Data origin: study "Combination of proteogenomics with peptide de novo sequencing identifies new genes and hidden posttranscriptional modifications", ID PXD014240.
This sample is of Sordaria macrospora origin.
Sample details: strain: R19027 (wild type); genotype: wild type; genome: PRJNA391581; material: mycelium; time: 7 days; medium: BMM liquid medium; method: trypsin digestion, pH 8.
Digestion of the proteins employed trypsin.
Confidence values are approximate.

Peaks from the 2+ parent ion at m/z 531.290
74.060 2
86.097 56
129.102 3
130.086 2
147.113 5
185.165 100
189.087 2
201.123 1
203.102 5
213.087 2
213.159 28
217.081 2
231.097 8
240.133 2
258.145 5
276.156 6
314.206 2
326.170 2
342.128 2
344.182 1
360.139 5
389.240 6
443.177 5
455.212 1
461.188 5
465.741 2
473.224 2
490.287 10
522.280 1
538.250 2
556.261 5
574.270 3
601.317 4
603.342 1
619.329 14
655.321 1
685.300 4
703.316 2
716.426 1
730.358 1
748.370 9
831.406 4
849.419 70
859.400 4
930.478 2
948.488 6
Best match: LVTEETLEK (near certain)
Modified residues: none
Matched intensity: 91%
Backbone bonds with an ion: 8 of 8
Source protein: Glucose-6-phosphate isomerase (SMACR_00816, A0A8S9A3C7)
Measured neutral mass: 1060.565 Da
Termini: one end was not made by the enzyme
Order not shown by the fragments: none
What each peak is: [(74.06, "immonium T"), (86.10, "immonium L/I"), (129.10, "y1-H2O"), (130.09, "y1-NH3"), (147.11, "y1"), (185.17, "a2"), (201.12, "internal VT"), (203.10, "internal TE-CO"), (213.09, "internal TE-H2O"), (213.16, "b2"), (231.10, "internal TE"), (258.15, "y2-H2O"), (276.16, "y2"), (314.21, "b3"), (326.17, "internal ETL-H2O"), (342.13, "internal TEE-H2O"), (344.18, "internal ETL"), (360.14, "internal TEE"), (389.24, "y3"), (461.19, "internal TEET"), (465.74, "y8-H2O^2+"), (473.22, "internal EETL"), (490.29, "y4"), (522.28, "prec-H2O^2+"), (601.32, "y5-H2O"), (619.33, "y5"), (730.36, "y6-H2O"), (748.37, "y6"), (831.41, "y7-H2O"), (849.42, "y7"), (930.48, "y8-H2O"), (948.49, "y8")]